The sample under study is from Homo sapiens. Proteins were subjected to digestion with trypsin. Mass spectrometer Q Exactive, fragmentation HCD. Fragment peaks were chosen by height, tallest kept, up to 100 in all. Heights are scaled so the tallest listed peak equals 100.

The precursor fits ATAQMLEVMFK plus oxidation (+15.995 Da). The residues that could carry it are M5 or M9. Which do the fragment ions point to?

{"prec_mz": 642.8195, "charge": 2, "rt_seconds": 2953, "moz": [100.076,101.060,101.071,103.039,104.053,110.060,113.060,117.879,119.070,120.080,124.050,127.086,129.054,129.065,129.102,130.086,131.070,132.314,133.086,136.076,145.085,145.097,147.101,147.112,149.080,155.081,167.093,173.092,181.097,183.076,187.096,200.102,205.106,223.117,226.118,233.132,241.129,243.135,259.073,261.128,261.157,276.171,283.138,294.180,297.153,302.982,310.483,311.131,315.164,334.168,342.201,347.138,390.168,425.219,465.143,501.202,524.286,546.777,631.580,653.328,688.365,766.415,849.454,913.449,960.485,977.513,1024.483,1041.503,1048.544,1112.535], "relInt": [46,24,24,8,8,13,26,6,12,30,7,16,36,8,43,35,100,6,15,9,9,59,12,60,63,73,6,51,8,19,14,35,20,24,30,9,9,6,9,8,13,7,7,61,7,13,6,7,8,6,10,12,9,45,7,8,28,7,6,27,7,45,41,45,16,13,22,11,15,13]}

Modification at M5 explains y3 at 425.219, y4 at 524.286 and y6 at 766.415; modification at M9 does not. Position of the modification: M5. Written out: ATAQM(ox)LEVMFK.

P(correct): 99%
Annotated peaks:
155.081,b2-H2O
294.180,y2
147.112,y1
145.097,a2
173.092,b2
913.449,y7
425.219,y3
766.415,y6
129.102,y1-H2O
849.454,y7-CH4SO
130.086,y1-NH3
200.102,int(AQ)
120.080,immonium F
226.118,b3-H2O
524.286,y4
653.328,y5
101.071,immonium Q
1024.483,y8-NH3
1048.544,y9-CH4SO
1112.535,y9
977.513,y8-CH4SO
347.138,int(AQM(ox))
1041.503,y8
342.201,int(LEV)
390.168,int(M(ox)LE)
104.053,immonium M
276.171,y2-H2O
243.135,int(LE)